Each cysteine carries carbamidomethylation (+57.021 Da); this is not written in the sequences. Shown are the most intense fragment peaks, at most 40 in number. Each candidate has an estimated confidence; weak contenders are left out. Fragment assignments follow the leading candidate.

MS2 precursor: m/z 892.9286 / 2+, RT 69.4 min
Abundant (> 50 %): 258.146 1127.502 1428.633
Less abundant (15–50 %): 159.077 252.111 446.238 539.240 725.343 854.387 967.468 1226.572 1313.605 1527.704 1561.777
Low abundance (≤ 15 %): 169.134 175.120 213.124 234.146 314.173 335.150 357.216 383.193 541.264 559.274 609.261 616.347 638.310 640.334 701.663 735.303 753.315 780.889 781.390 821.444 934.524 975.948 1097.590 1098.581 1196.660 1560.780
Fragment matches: 175.120 -> y1+, 335.150 -> y2+, 539.240 -> y4+, 638.310 -> y5+, 725.343 -> y6+, 854.387 -> y7+, 967.468 -> y8+, 1127.502 -> y9+, 1226.572 -> y10+, 1313.605 -> y11+, 1428.633 -> y12+, 1527.704 -> y13+, 159.077 -> b2+, 258.146 -> b3+, 357.216 -> b4+, 559.274 -> b6+, 541.264 -> b6-H2O+, 640.334 -> b7-H2O+, 314.173 -> internal VVD
Sequence: SAVVDSVCLESVGFCR
Confidence in the match: confident, 99%
Formula: C74H121N21O26S2
Calculated monoisotopic mass: 1783.8233 Da
Error: +10.8 ppm
Backbone bonds with an ion: 13 of 15
Protein match: Guanine nucleotide-binding protein subunit beta-like protein 1 (GNB1L, Q9BYB4)
Protein's organism: Homo sapiens
Precursor neutral mass: 1783.843 Da

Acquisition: The sample originates from Homo sapiens. Experimental condition: strain: HEK293T; material: cells; genotype: overexpression of Flag-tagged human RIPK1; treatment: anti-Flag pull-down of Flag-RIPK1; extract: anti-Flag immunoprecipitate, in-gel tryptic digest. The digesting enzyme was trypsin. Fragmentation: HCD; instrument: Orbitrap Fusion.